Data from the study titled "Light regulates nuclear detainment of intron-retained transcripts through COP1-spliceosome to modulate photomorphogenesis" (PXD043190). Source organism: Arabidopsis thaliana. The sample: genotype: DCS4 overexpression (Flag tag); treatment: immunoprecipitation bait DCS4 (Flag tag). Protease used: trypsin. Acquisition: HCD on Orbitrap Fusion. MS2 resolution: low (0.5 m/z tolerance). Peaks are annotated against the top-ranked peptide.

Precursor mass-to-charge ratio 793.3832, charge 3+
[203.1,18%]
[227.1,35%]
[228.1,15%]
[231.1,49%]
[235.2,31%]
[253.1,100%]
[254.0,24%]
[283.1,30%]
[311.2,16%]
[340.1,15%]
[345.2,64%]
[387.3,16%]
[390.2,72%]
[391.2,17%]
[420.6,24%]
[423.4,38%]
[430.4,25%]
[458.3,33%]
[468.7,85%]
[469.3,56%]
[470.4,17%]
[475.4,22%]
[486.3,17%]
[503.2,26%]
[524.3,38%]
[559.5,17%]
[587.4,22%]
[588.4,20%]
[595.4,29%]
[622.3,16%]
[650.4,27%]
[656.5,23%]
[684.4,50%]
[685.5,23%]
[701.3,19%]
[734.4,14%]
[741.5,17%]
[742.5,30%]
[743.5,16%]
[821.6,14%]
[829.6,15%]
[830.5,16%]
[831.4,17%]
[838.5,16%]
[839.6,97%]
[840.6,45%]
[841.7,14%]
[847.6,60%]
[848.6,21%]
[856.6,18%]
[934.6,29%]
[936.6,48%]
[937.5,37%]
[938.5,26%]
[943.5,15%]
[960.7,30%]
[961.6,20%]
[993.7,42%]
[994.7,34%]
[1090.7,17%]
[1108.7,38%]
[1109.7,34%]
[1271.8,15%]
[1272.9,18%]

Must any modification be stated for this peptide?
Modifications to report: none.

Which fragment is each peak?
231.1: b2; 235.2: y2-H2O; 253.1: y2; 345.2: b3; 420.6: y8^2; 423.4: y4; 430.4: a4; 458.3: b4; 524.3: y5; 595.4: y6; 684.4: b6; 685.5: b6 isotope; 742.5: y7; 743.5: y7 isotope; 821.6: y8-H2O; 829.6: b7-H2O; 830.5: b7-NH3; 839.6: y8; 840.6: y8 isotope; 847.6: b7; 848.6: b7 isotope; 936.6: y9; 943.5: b8-NH3; 960.7: b8; 961.6: b8 isotope; 993.7: y10; 1090.7: b9-NH3 or y11-H2O; 1108.7: y11; 1109.7: y11 isotope; 1271.8: y12

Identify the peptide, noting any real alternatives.
TENLPEYIFYDGPPFATGLPH
Conf.: firm
Could also be: nothing close

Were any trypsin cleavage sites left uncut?
None present.

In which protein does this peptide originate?
Isoleucine--tRNA ligase, cytoplasmic (At4g10320, F4JLM5), residues 36 to 56 (other genes whose proteins hold it: 4).

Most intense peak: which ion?
The peak at m/z 253.1 is y2: the last 2 residues (PH), charge 1+.

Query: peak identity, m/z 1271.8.
m/z: 1271.8 | Ion: y12 | Description: the last 12 residues (YDGPPFATGLPH), charge 1+